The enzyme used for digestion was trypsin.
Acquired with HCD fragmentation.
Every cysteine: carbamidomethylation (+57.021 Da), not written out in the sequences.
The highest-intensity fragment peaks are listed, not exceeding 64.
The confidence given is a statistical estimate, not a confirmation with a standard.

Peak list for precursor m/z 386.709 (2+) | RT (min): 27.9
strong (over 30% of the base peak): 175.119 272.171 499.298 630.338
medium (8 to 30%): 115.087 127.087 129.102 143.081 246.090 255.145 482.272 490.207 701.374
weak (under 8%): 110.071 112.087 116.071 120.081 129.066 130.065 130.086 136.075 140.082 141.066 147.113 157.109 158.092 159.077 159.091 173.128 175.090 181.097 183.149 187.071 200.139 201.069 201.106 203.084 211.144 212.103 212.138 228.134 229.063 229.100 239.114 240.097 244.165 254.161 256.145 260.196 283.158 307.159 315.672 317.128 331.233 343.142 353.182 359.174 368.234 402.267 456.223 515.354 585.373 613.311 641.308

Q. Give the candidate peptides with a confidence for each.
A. AAMNIPR (0.98)

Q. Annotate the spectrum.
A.
immonium R-NH3 112.087
a2 115.087
b2 143.081
y1-H2O 157.109
y1-NH3 158.092
AM-CO internal 175.090
y1 175.119
IP-CO internal 183.149
NI-CO internal 200.139
AM internal 203.084
IP internal 211.144
NI internal 228.134
MN internal 246.090
y2-H2O 254.161
y2-NH3 255.145
y2 272.171
y5-NH3^2 307.159
y5^2 315.672
AMN internal 317.128
MNI internal 359.174
y4-NH3 482.272
y4 499.298
y5-NH3 613.311
y5 630.338
y6 701.374